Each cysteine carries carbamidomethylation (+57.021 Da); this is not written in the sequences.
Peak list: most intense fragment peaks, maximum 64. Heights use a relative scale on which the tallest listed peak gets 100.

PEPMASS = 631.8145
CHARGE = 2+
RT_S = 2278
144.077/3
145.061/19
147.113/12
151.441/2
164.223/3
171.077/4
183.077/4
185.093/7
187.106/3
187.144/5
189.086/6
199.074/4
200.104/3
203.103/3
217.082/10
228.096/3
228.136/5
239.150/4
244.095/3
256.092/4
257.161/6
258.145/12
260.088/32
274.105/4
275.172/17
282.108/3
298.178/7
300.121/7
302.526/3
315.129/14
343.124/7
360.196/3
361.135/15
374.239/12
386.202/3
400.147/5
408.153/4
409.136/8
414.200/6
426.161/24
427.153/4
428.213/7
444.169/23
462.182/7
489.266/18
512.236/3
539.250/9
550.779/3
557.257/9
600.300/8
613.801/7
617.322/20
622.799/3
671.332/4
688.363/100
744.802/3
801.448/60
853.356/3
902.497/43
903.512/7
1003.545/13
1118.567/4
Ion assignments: 147.113: y1, 275.172: y2, 374.239: y3, 489.266: y4, 617.322: y5, 688.363: y6, 801.448: y7, 902.497: y8, 1003.545: y9, 1118.567: y10, 145.061: b2, 260.088: b3, 361.135: b4, 462.182: b5, 257.161: y2-H2O, 258.145: y2-NH3, 600.300: y5-NH3, 671.332: y6-NH3, 550.779: y10-H2O^2, 343.124: b4-H2O, 444.169: b5-H2O, 557.257: b6-H2O, 185.093: int(TT-H2O), 189.086: int(DT-CO), 200.104: int(AQ), 203.103: int(TT), 217.082: int(DT), 228.136: int(VQ), 244.095: int(QD), 256.092: int(GDT-H2O), 274.105: int(GDT), 315.129: int(AQD), 414.200: int(AQDV), 428.213: int(IAQD)
Peptide call: SGDTTIAQDVQK
Certainty: almost certain
Molecular formula: C51H87N15O22; Backbone bonds with an ion: 10 of 11; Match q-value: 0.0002; From protein: Histone H2A (RvY_05958-1, A0A1D1UWU7); Organism: Ramazzottius varieornatus; Neutral mass: 1261.614 Da

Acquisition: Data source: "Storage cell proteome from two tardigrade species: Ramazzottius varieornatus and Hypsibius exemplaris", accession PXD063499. Organisms in this study: Ramazzottius varieornatus and Hypsibius exemplaris. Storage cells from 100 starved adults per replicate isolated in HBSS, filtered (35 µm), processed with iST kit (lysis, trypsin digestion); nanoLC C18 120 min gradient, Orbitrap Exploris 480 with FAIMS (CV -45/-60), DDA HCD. Sample details: material: storage cells; treatment: starved 48 h. Digested with trypsin. MS/MS on Orbitrap Exploris 480, fragmentation by HCD.